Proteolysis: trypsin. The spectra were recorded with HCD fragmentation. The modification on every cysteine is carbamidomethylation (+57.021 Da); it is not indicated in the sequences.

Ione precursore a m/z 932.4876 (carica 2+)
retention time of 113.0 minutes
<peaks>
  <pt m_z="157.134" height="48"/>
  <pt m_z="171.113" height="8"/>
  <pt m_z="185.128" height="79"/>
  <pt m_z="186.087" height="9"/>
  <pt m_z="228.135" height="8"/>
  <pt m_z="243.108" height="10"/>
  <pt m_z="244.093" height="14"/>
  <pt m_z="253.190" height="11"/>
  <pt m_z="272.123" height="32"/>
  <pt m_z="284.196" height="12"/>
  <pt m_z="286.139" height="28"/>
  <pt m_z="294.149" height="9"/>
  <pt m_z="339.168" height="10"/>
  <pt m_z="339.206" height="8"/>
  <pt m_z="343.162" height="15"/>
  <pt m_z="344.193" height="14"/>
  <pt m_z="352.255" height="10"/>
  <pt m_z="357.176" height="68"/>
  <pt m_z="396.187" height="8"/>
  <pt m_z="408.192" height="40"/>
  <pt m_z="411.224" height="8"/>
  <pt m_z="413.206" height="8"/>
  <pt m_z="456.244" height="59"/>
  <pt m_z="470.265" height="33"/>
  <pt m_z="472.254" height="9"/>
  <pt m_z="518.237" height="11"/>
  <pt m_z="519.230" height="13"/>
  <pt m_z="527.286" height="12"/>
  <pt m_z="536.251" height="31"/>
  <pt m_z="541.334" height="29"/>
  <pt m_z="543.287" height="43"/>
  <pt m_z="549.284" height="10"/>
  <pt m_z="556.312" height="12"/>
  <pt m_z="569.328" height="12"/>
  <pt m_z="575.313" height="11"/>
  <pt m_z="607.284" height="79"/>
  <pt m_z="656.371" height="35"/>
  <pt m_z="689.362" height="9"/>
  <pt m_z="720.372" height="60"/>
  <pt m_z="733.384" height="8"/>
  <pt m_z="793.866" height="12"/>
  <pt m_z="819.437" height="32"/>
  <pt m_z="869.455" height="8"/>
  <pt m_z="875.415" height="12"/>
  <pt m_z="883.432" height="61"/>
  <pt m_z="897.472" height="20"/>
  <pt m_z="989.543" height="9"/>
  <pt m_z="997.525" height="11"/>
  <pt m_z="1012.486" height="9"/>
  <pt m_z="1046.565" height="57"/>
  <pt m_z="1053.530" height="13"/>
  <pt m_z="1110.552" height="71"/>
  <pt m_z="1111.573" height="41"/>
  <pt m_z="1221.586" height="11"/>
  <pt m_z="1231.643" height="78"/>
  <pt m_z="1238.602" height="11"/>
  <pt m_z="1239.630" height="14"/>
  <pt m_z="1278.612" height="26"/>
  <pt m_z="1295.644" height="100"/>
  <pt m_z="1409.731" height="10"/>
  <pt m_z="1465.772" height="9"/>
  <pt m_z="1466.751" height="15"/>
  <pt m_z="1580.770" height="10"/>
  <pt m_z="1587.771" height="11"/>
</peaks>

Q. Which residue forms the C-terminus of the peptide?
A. Lysine (K).

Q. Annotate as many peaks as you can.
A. 157.13 -> a2; 171.11 -> GI internal; 185.13 -> b2; 186.09 -> GQ internal; 228.14 -> GIG internal; 243.11 -> QN internal; 272.12 -> VDG internal; 284.20 -> b3; 286.14 -> DGI internal; 294.15 -> y2; 343.16 -> DGIG internal; 344.19 -> y3-CH4SO; 408.19 -> y3; 456.24 -> b5; 472.25 -> y4-CH4SO; 518.24 -> y4-H2O; 519.23 -> y4-NH3; 536.25 -> y4; 541.33 -> a6; 543.29 -> y5-CH4SO; 569.33 -> b6; 607.28 -> y5; 656.37 -> y6-CH4SO; 720.37 -> y6; 733.38 -> y14^2+; 819.44 -> y7-CH4SO; 883.43 -> y7; 989.54 -> y9-CH4SO; 1046.57 -> y10-CH4SO; 1053.53 -> y9; 1110.55 -> y10; 1221.59 -> y11-NH3; 1231.64 -> y12-CH4SO; 1238.60 -> y11; 1278.61 -> y12-NH3; 1295.64 -> y12; 1465.77 -> y14; 1580.77 -> y15

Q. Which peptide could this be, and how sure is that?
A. {"ALVDGIGQGGIYLAQNM[Oxidation]K": "99%"}

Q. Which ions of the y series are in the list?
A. y2, y3, y4, y5, y6, y7, y9, y10, y11, y12, y14 and y15.